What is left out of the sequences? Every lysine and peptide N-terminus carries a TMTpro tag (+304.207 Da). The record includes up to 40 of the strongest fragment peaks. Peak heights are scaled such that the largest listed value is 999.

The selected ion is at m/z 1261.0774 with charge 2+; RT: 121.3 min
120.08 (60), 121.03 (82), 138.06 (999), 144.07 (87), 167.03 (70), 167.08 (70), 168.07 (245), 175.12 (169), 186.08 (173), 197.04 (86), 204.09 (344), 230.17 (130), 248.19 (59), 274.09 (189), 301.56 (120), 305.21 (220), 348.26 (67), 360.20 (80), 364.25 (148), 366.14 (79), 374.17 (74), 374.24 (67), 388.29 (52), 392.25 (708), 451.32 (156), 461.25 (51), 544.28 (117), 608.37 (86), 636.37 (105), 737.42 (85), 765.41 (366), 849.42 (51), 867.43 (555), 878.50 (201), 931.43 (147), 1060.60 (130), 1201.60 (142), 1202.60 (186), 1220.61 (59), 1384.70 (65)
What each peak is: y1 +R at 175.12, y3 +GQ at 360.20, y4 +T at 461.25, y8 at 931.43, b1 +S at 392.25, b3 +PF at 636.37, b4 +E at 765.41, b5 +I at 878.50, y5-CH4SO at 544.28, y8-CH4SO at 867.43, b7-H3PO4 at 1060.60, a1 at 364.25, a3 at 608.37, a4 at 737.42, internal PFE at 374.17, F immonium at 120.08, whole tag at 305.21
Rank 1: SPFEIIS(+79.97)PPAS(+79.97)PPEM(+15.99)TGQR (0.99)
Intensity explained: 48%
Backbone bonds with an ion: 8 of 18
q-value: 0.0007
Species: Mus musculus
Residues whose order the peaks leave open: P2-F3, I6-S11, P12-M15, G17-Q18

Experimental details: The sample originates from Mus musculus. Sample details: material: brain. The protease here was trypsin. The peptide ions were fragmented by HCD; the mass spectrometer was Q Exactive HF.